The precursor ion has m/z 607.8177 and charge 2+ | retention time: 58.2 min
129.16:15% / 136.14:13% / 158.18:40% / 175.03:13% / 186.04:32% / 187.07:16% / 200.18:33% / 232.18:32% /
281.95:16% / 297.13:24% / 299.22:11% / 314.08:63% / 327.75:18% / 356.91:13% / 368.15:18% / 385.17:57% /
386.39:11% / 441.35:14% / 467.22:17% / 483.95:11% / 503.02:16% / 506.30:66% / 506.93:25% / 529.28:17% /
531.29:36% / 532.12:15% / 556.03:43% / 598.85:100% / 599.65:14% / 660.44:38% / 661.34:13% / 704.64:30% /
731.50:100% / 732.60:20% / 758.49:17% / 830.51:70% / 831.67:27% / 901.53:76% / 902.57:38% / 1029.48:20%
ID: NAQAVAEWLGR (0.99)
Molecular formula: C53H83N17O16
Mass error: +0.4 ppm
Explained intensity: 68%
Bond coverage: 8 of 10
Neutral mass: 1213.621 Da
Interpreted peaks: 175.03 (y(1)), 232.18 (y(2)), 531.29 (y(4)), 660.44 (y(5)), 731.50 (y(6)), 830.51 (y(7)), 901.53 (y(8)), 1029.48 (y(9)), 186.04 (b(2)), 314.08 (b(3)), 385.17 (b(4)), 297.13 (b(3)-NH3), 368.15 (b(4)-NH3), 467.22 (b(5)-NH3), 158.18 (a(2)), 598.85 (precursor-H2O^2+), 532.12 (y(4) M+1), 661.34 (y(5) M+1), 732.60 (y(6) M+1), 831.67 (y(7) M+1), 902.57 (y(8) M+1)

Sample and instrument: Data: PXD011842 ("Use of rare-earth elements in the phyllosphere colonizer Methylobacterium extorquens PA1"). Biological source: Methylorubrum extorquens PA1. Protein cleavage by trypsin. Instrument = Orbitrap Fusion; fragmentation = HCD. Fragment tolerance: 0.5 m/z.